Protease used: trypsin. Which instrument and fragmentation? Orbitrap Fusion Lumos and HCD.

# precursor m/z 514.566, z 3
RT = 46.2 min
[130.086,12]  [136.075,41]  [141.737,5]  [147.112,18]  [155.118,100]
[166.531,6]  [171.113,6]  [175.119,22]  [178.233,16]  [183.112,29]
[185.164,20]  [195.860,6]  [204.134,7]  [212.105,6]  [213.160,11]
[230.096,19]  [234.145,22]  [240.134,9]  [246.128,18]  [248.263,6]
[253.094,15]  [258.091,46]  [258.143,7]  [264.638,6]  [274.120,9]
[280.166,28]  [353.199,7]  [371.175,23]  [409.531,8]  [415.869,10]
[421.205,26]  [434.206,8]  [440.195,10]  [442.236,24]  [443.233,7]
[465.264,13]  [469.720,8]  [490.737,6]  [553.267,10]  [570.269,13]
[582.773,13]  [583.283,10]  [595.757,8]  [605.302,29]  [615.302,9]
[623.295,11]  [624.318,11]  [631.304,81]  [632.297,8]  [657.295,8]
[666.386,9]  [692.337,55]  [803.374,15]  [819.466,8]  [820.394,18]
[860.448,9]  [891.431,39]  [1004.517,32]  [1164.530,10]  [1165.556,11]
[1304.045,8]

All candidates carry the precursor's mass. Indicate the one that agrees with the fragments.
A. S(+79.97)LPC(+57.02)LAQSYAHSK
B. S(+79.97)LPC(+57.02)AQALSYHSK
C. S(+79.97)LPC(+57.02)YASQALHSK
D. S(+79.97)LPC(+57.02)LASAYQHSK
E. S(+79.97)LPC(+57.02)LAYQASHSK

Which one? A, S(+79.97)LPC(+57.02)LAQSYAHSK.

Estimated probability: 99%
Peaks accounted for: y11^2 = 631.304, y6 = 692.337, PC(+57.02) internal = 258.091, immonium Y = 136.075, y8 = 891.431, y9 = 1004.517, b2-H3PO4 = 183.112, y5 = 605.302, b3-H3PO4 = 280.166, y11^3 = 421.205, y4 = 442.236, LPC(+57.02) internal = 371.175, y2 = 234.145, PC(+57.02)-CO internal = 230.096, y1 = 147.112, y7 = 820.394, C(+57.02)L-CO internal = 246.128, a2 = 253.094, y7-NH3 = 803.374, y10^2 = 582.773, PC(+57.02)LAQ internal = 570.269, y1-NH3 = 130.086, b6-H3PO4 = 624.318, y10 = 1164.530, b4-H3PO4 = 440.195, C(+57.02)L internal = 274.120, y3-H2O = 353.199